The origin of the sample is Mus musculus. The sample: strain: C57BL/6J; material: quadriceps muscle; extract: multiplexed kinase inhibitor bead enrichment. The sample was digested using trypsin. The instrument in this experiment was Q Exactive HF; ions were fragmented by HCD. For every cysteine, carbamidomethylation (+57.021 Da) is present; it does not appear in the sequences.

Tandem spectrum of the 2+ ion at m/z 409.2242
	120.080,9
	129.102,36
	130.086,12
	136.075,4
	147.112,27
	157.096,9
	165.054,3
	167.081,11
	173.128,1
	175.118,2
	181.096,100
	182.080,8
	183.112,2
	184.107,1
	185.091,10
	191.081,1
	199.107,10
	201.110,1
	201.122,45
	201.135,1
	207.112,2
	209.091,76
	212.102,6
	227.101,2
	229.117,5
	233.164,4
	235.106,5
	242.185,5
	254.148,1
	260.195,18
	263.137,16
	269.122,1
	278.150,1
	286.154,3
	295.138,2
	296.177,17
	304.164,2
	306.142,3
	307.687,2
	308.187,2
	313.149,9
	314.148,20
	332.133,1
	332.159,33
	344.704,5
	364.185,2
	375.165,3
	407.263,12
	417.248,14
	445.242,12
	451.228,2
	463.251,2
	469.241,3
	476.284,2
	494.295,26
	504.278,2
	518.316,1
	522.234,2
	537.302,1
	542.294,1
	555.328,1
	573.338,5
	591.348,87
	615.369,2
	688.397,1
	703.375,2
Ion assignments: 147.112 [y1], 260.195 [y2], 407.263 [y3], 494.295 [y4], 591.348 [y5], 296.177 [y5++], 688.397 [y6], 344.704 [y6++], 227.101 [b2], 129.102 [y1-H2O], 130.086 [y1-NH3], 242.185 [y2-H2O], 476.284 [y4-H2O], 573.338 [y5-H2O], 209.091 [b2-H2O], 306.142 [b3-H2O], 199.107 [a2], 157.096 [internal PS-CO], 167.081 [internal PS-H2O], 185.091 [internal PS], 207.112 [internal SF-CO], 235.106 [internal SF], 314.148 [internal PSF-H2O], 332.159 [internal PSF], 445.242 [internal PSFI], 542.294 [internal PPSFI], 120.080 [Imm-F]
Putative peptide: EPPSFIK
Estimated confidence: firm, 99%
Lower-ranked matches: nothing close
PTMs: none; Elemental formula: C39H60N8O11; Calculated monoisotopic mass: 816.4382 Da; Precursor error: -5.3 ppm; Explained intensity: 63%; Bonds covered: 6 of 6; From protein: Titin (Ttn, A2ASS6); Precursor neutral mass: 816.434 Da